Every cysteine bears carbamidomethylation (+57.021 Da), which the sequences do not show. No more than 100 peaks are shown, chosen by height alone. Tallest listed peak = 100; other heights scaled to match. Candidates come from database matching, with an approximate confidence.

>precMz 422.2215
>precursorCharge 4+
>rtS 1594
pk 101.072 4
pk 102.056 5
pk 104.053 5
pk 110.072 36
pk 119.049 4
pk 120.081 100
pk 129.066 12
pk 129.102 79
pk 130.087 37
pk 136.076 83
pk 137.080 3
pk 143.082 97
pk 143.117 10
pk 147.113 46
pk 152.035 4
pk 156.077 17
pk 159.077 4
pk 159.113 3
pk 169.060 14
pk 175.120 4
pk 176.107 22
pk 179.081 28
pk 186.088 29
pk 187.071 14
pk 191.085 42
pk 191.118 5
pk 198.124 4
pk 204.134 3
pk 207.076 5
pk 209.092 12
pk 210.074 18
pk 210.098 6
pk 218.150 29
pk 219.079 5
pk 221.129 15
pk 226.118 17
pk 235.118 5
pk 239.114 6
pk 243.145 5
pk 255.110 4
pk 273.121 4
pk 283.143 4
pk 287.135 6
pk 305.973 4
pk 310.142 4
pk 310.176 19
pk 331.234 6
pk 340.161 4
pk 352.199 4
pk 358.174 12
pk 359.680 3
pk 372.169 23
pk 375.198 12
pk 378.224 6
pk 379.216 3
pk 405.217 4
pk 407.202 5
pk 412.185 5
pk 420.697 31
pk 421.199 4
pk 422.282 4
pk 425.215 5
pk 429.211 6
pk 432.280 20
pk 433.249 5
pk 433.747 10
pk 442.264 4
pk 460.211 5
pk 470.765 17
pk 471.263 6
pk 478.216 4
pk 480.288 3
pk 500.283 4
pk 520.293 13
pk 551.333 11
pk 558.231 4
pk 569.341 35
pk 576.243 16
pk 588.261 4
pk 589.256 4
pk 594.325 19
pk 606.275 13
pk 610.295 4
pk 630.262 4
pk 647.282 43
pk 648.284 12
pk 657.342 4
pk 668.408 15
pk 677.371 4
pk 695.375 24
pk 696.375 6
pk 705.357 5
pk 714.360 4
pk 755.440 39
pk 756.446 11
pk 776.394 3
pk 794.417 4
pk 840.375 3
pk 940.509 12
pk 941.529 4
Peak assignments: y1 +K = 147.113, y2 +A = 218.150, y3 +I = 331.234, y4 +T = 432.280, y5 +H = 569.341, y6 +V = 668.408, y7 +S = 755.440, y7^2 = 378.224, y9 +GQ = 940.509, y9^2 = 470.765, y10^2 +V = 520.293, y13^2 +KDA = 677.371, b2 +SM = 219.079, b5 +NKD = 576.243, b6 +A = 647.282, y1-18 = 129.102, y1-17 = 130.087, y5-18 = 551.333, y8-18^2 = 433.249, y8-17^2 = 433.747, b5-18 = 558.231, b6-17 = 630.262, a2 = 191.085, GQS-18 internal = 255.110, GQS internal = 273.121, HTI internal = 352.199, NKD internal = 358.174, SVHT internal = 425.215, NKDA internal = 429.211, Q immonium = 101.072, M immonium = 104.053, H immonium = 110.072, y9^2 isotope = 471.263, b6 isotope = 648.284, y7 isotope = 756.446
Proposed sequence: SMNKDAVGQSVHTIAK
P(correct): 99%
PTMs: none; Calculated monoisotopic mass: 1684.8567 Da; Error: +0.1 ppm; Matched intensity: 43%; Source protein: Succinate-semialdehyde dehydrogenase (NAD(P)+) (sucD, Q185L7); Protein positions: 297-312; Protein's organism: Clostridioides difficile; Residues the ladder does not order: S1-M2, K4-D5, G8-Q9

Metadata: The sample analysed here came from Clostridioides difficile 630. The study characterises CotL, a spore coat protein of Clostridioides difficile needed for assembly of the spore coat and exosporium. Shotgun proteomics of purified spores was used to identify spore proteins. Only one run, from strain 630 spores, is deposited here. Experimental condition: strain: 630; material: spores; extract: total spore proteins, urea 8 M. Enzymatic digestion was performed using trypsin. The mass spectrometer used was Q Exactive HF, with HCD as the fragmentation method.